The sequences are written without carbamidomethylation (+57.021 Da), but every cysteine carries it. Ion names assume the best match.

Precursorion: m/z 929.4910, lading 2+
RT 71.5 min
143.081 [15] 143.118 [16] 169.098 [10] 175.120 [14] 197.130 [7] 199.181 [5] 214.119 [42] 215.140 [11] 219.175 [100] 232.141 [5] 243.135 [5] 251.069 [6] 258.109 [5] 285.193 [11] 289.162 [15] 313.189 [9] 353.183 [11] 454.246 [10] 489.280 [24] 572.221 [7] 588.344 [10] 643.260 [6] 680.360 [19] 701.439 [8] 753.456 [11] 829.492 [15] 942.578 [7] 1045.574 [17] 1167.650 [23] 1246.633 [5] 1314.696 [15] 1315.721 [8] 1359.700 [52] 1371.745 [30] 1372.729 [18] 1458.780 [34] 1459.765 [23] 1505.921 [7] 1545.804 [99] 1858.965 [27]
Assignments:
175.120,y1+
232.141,y2+
289.162,y3+
489.280,y5+
588.344,y6+
701.439,y7+
829.492,y8+
942.578,y9+
1167.650,y12+
1371.745,y14+
1458.780,y15+
1545.804,y16+
143.081,b2+
214.119,b3+
313.189,b4+
285.193,a4+
Putative peptide: AAAVSSGFD[Dehydrated]GAIQLVSLGGR (prob. 0.85); or another sequence or form (prob. 0.15)
Modifications: dehydration on D9; Elemental formula: C81H132N24O26; Error: -3.8 ppm; Backbone bonds with an ion: 14 of 19; Protein: Agrin (AGRN, O00468); Residues: 1781-1800; Taxon: Homo sapiens

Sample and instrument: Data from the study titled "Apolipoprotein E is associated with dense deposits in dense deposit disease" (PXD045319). Biological source: Homo sapiens. Sample conditions: material: laser-microdissected glomeruli (FFPE kidney biopsy); clinical group: C3 glomerulonephritis. Cleaved with trypsin.